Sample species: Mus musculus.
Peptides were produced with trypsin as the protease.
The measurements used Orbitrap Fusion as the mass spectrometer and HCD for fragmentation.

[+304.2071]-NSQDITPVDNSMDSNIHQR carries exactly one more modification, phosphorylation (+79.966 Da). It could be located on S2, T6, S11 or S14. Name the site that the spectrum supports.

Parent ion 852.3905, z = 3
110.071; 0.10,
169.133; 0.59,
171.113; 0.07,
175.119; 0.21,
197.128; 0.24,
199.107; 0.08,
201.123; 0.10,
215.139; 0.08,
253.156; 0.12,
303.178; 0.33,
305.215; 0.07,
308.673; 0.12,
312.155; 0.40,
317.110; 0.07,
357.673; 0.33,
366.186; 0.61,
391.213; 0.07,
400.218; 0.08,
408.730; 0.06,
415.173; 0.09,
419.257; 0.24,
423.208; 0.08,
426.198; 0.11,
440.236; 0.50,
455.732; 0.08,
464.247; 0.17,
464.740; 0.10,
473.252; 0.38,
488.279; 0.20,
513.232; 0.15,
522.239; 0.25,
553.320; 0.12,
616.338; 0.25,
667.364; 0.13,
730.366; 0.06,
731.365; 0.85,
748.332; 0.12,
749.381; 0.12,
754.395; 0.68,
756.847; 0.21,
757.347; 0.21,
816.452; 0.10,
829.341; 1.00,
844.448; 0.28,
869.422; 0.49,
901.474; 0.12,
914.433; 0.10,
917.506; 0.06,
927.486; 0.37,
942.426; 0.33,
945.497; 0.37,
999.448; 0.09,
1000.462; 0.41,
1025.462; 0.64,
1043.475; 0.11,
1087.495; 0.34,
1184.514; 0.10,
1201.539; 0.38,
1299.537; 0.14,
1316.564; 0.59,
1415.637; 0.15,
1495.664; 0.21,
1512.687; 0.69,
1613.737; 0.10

[+304.2071]-NS[+79.9663]QDITPVDNSMDSNIHQR, modified at S2. A fit to b4 at 829.341, b5 at 942.426 and y14 at 1613.737 is obtained with S2 and not with T6. Agreement with b4 at 829.341, y11 at 1316.564 and y13 at 1512.687 is found for S2 but not for S11. The ion evidence from y6 at 754.395, b4 at 829.341 and y13 at 1512.687 matches a modified S2 and not a modification on S14.

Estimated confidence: high
Peaks accounted for: 110.071 imm H, 169.133 internal-PV-CO, 171.113 internal-TP-CO, 175.119 y1, 197.128 internal-PV, 199.107 internal-TP, 215.139 internal-IT, 303.178 y2, 305.215 whole tag, 312.155 internal-PVD, 317.110 internal-DNS, 419.257 b1, 423.208 y3-NH3, 426.198 internal-PVDN, 440.236 y3, 488.279 b2-H3PO4, 513.232 internal-PVDNS, 553.320 y4, 616.338 b3-H3PO4, 667.364 y5, 731.365 b4-H3PO4, 748.332 y13-NH3++, 754.395 y6, 756.847 y13++, 757.347 y13++ M+1, 829.341 b4, 844.448 b5-H3PO4, 869.422 y7, 914.433 a5, 942.426 b5, 945.497 b6-H3PO4, 1000.462 y8, 1025.462 b6-H2O, 1043.475 b6, 1087.495 y9, 1184.514 y10-NH3, 1201.539 y10, 1299.537 y11-NH3, 1316.564 y11, 1415.637 y12, 1495.664 y13-NH3, 1512.687 y13, 1613.737 y14